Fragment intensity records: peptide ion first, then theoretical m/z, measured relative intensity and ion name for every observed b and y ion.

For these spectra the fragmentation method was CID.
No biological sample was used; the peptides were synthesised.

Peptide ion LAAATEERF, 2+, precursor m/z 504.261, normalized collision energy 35
166.086: 3 y1
185.128: 33 b2
256.166: 26 b3
322.187: 6 y2
327.203: 20 b4
341.164: 4 y5^2
412.201: 22 y7^2
421.722: 22 b8^2
428.250: 9 b5
447.719: 7 y8^2
451.230: 22 y3
557.293: 7 b6
580.273: 35 y4
681.320: 69 y5
686.336: 2 b7
752.357: 38 y6
823.394: 100 y7
842.437: 11 b8
894.432: 11 y8

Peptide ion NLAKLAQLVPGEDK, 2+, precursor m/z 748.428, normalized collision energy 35
228.134: 2 b2
262.140: 4 y2
299.171: 6 b3
391.182: 2 y3
427.266: 3 b4
448.204: 2 y4
524.829: 2 b10^2
540.350: 9 b5
545.257: 100 y5
599.346: 8 y11^2
611.388: 7 b6
617.861: 3 b12^2
634.864: 8 y12^2
644.325: 17 y6
675.375: 1 b13^2
691.406: 4 y13^2
739.446: 27 b7
757.409: 5 y7
852.530: 12 b8
885.468: 9 y8
951.599: 66 b9
956.505: 22 y9
1048.651: 1 b10
1069.589: 20 y10
1105.673: 2 b11
1197.684: 6 y11
1234.715: 5 b12
1268.721: 4 y12
1349.742: 4 b13

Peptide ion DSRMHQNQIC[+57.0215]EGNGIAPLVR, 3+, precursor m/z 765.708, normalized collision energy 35
242.666: 2 y4^2
245.608: 2 b4^2
274.187: 5 y2
314.137: 2 b5^2
334.726: 2 y6^2
359.167: 7 b3
363.237: 3 y7^2
378.166: 4 b6^2
387.271: 5 y3
435.188: 5 b7^2
448.769: 2 y9^2
484.324: 48 y4
490.208: 11 b4
499.217: 67 b8^2
513.291: 3 y10^2
555.361: 100 y5
593.306: 6 y11^2
627.267: 46 b5
635.774: 20 b10^2
649.848: 9 y12^2
668.445: 16 y6
700.296: 71 b11^2
713.877: 14 y13^2
725.467: 65 y7
728.806: 49 b12^2
755.325: 1 b6
770.899: 2 y14^2
785.828: 37 b13^2
814.339: 37 b14^2
834.928: 7 y15^2
839.510: 21 y8
869.368: 11 b7
870.881: 75 b15^2
896.531: 60 y9
903.457: 11 y16^2
906.399: 44 b16^2
954.926: 10 b17^2
968.978: 6 y17^2
997.427: 13 b8
1025.574: 23 y10
1047.028: 3 y18^2
1061.002: 4 b19^2
1110.511: 12 b9
1185.604: 37 y11
1270.542: 3 b10
1298.688: 8 y12
1399.584: 2 b11

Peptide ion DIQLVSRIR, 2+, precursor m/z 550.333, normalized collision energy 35
175.119: 4 y1
229.118: 4 b2
288.203: 3 y2
357.177: 9 b3
372.248: 2 y6^2
436.277: 8 y7^2
470.261: 5 b4
492.819: 100 y8^2
531.336: 5 y4
569.329: 1 b5
630.405: 6 y5
743.489: 5 y6
812.462: 7 b7
871.547: 1 y7
925.547: 8 b8

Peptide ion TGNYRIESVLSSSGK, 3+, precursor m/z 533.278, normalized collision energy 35
159.076: 4 b2
273.119: 3 b3
289.661: 8 y6^2
291.166: 3 y3
296.646: 3 b5^2
339.195: 6 y7^2
353.188: 4 b6^2
378.198: 15 y4
382.711: 3 y8^2
417.709: 29 b7^2
436.183: 3 b4
447.232: 4 y9^2
461.225: 13 b8^2
465.230: 77 y5
503.774: 3 y10^2
510.759: 33 b9^2
567.301: 16 b10^2
578.314: 85 y6
581.825: 17 y11^2
592.284: 8 b5
610.817: 12 b11^2
654.333: 9 b12^2
663.357: 47 y12^2
677.383: 14 y7
697.849: 2 b13^2
705.368: 7 b6
720.378: 100 y13^2
726.360: 3 b14^2
748.889: 40 y14^2
764.415: 32 y8
834.410: 11 b7
893.457: 5 y9
921.442: 9 b8
1006.542: 1 y10
1020.511: 12 b9

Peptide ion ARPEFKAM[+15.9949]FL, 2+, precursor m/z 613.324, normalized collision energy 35
228.146: 45 b2
279.170: 23 y2
301.158: 3 b5^2
325.198: 2 b3
365.206: 2 b6^2
386.707: 3 y6^2
400.724: 11 b7^2
426.206: 18 y3
451.228: 8 y7^2
454.241: 65 b4
474.242: 32 b8^2
497.243: 11 y4
499.754: 23 y8^2
547.776: 57 b9^2
577.805: 12 y9^2
601.309: 38 b5
625.338: 9 y5
729.404: 100 b6
772.406: 38 y6
800.441: 63 b7
901.449: 2 y7
947.477: 20 b8
998.502: 66 y8
1094.545: 2 b9

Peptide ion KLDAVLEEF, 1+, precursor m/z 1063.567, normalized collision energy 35
357.213: 3 b3
428.250: 2 b4
527.319: 21 b5
537.255: 2 y4
636.324: 1 y5
640.403: 27 b6
707.361: 3 y6
769.445: 49 b7
822.388: 1 y7
898.488: 100 b8
935.472: 2 y8

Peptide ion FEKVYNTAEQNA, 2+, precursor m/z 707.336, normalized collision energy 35
204.098: 2 y2
277.118: 45 b2
332.156: 16 y3
391.198: 6 b6^2
405.213: 12 b3
441.721: 2 b7^2
461.199: 12 y4
504.282: 39 b4
532.236: 16 y5
541.761: 6 b9^2
569.280: 12 y10^2
605.791: 35 b10^2
633.284: 33 y6
662.812: 100 b11^2
667.345: 71 b5
747.327: 35 y7
781.388: 35 b6
882.436: 37 b7
910.390: 27 y8
953.473: 47 b8
1009.458: 14 y9
1082.515: 53 b9
1137.553: 12 y10
1210.574: 39 b10